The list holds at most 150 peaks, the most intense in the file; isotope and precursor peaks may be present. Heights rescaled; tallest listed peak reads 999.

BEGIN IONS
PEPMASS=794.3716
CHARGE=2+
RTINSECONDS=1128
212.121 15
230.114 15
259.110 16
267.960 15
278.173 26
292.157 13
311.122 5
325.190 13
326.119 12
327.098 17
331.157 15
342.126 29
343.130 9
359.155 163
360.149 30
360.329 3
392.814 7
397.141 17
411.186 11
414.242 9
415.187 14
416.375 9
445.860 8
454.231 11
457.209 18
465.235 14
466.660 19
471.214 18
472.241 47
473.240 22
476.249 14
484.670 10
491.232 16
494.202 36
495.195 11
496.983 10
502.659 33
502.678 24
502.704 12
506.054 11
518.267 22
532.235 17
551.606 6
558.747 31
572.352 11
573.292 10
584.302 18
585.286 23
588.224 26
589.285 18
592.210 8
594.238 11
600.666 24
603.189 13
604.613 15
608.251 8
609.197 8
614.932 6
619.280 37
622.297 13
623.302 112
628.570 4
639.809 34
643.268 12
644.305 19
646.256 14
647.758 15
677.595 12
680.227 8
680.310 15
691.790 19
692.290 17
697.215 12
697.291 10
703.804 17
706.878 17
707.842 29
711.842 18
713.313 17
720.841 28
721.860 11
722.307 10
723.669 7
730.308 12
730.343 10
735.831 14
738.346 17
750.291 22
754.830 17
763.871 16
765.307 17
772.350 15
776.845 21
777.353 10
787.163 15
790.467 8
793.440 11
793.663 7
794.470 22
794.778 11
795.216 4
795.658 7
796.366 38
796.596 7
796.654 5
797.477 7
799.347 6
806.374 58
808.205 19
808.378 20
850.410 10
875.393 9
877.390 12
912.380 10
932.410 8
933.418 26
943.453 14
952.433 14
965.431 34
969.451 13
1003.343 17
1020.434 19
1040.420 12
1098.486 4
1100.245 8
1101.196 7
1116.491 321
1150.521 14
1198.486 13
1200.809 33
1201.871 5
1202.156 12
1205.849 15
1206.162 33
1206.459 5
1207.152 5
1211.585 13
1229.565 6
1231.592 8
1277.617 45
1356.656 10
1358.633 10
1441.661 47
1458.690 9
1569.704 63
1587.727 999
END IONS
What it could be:
#1 TQEIPSGHDPSKYE, probability 98%
Theoretical neutral mass: 1586.7213 Da | Mass error: +4.6 ppm | Cleavages seen: 9 of 13 | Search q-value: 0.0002 | Source protein: Protease II PtrB (ptrB, A0A0H3C724) | Species: Caulobacter vibrioides | Specificity: one end was not made by the enzyme | Order taken from the database: T1-Q2, P5-S6, P10-K12
Marked peaks:
230.114 b2
311.122 y2
331.157 a3
342.126 b3-NH3
343.130 b3-NH3+i
359.155 b3
454.231 b4-H2O
472.241 b4
473.240 b4+i
476.249 internal PSKY
494.202 internal PSGHD
558.747 y10(2+)
623.302 y5
711.842 b13-H2O(2+)
720.841 b13(2+)
850.410 b8
875.393 y7
932.410 y8
965.431 b9
1098.486 y10-H2O
1116.491 y10
1211.585 y11-H2O
1229.565 y11
1277.617 b12
1358.633 y12
1587.727 precursor

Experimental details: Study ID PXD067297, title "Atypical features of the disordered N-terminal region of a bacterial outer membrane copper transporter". The sample is from Caulobacter vibrioides NA1000. Sample details: strain: NA1000; medium: PYE. Proteins were proteolysed with trypsin. Mass spectrometer: timsTOF Pro.